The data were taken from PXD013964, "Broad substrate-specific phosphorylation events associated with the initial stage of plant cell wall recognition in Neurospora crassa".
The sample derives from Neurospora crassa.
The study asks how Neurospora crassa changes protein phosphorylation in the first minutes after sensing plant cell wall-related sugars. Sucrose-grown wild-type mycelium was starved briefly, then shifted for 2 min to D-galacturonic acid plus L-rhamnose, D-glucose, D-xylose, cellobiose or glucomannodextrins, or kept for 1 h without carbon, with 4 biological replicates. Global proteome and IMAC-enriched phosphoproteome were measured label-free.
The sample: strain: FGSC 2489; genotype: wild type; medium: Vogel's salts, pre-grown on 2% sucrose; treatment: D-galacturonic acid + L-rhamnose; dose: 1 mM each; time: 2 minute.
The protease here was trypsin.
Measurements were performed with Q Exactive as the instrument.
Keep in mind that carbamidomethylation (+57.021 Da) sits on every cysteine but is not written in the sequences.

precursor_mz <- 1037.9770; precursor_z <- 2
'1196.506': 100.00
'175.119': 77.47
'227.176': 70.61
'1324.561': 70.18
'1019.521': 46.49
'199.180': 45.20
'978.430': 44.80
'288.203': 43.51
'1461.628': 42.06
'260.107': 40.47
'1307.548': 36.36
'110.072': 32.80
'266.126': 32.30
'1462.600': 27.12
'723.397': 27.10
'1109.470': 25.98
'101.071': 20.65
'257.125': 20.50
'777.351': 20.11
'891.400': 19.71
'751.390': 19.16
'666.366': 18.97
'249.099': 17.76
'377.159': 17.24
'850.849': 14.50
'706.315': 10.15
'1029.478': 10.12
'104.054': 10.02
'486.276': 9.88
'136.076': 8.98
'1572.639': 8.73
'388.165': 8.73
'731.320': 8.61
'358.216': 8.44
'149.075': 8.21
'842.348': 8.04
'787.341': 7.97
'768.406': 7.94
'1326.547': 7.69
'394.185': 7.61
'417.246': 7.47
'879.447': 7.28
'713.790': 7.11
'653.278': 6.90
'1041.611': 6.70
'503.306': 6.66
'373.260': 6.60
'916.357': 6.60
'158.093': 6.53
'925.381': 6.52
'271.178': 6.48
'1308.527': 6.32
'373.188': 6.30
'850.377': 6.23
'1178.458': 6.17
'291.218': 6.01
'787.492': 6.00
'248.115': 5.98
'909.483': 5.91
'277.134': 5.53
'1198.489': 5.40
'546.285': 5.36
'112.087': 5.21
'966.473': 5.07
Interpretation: ILMQQHQSMSNACEELR, probability 99%
Calculated mass: 2073.9394 Da | Error: +0.0 ppm
Marked peaks: 175.119 y1+, 288.203 y2+, 417.246 y3+, 546.285 y4+, 706.315 y5+, 777.351 y6+, 891.400 y7+, 978.430 y8+, 1109.470 y9+, 1196.506 y10+, 1324.561 y11+, 1461.628 y12+, 731.320 y12++, 227.176 b2+, 358.216 b3+, 486.276 b4+, 751.390 b6+, 879.447 b7+, 966.473 b8+, 158.093 y1-NH3+, 271.178 y2-NH3+, 1307.548 y11-NH3+, 1572.639 y13-NH3+, 850.377 y14-H2O++, 850.849 y14-NH3++, 199.180 a2+, 723.397 a6+, 1029.478 precursor-NH3++, 257.125 internal-QQ, 260.107 internal-MQ, 266.126 internal-QH, 373.188 internal-LMQ, 388.165 internal-MQQ, 394.185 internal-QQH, 101.071 imm. Q, 104.054 imm. M, 110.072 imm. H, 112.087 imm. R-NH3